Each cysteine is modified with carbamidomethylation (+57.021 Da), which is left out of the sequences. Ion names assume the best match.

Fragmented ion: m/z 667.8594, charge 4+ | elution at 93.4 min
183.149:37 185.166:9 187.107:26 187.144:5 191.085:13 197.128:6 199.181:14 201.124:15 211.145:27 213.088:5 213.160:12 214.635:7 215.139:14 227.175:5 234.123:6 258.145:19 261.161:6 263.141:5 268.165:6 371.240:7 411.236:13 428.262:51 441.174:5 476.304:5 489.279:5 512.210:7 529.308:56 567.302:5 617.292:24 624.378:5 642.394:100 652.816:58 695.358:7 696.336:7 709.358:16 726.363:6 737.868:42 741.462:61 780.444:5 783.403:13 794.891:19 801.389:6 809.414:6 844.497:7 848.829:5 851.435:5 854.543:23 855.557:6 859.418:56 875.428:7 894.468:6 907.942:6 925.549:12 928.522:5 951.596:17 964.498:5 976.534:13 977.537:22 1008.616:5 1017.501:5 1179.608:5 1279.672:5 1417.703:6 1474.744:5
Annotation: 428.262 y4, 214.635 y4^2, 529.308 y5, 642.394 y6, 741.462 y7, 371.240 y7^2, 854.543 y8, 951.596 y9, 476.304 y9^2, 1008.616 y10, 441.174 b4, 512.210 b5, 696.336 b7, 809.414 b8, 1017.501 b10, 617.292 b12^2, 652.816 b13^2, 1417.703 b14, 709.358 b14^2, 1474.744 b15, 737.868 b15^2, 859.418 b17^2, 907.942 b18^2, 964.498 b19^2, 411.236 y4-NH3, 624.378 y6-H2O, 183.149 internal PL-CO, 185.166 internal LV-CO, 187.144 internal LT-CO, 197.128 internal LT-H2O, 211.145 internal PL, 213.160 internal LV, 215.139 internal LT, 268.165 internal GPL
Peptide: DSTHALALHATDAIGWGPLVLTPGVR
ID confidence: possible, 50%
Alternatives: DSTHAIALHATDAIGWGPLVLTPGVR (possible, 50%)
The I/L forms fit the peaks equally well.
Observed mass: 2667.408 Da

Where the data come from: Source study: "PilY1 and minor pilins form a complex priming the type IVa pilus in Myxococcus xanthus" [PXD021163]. Sample: Myxococcus xanthus DK 1622. The protease here was trypsin. For these measurements the instrument was Q Exactive.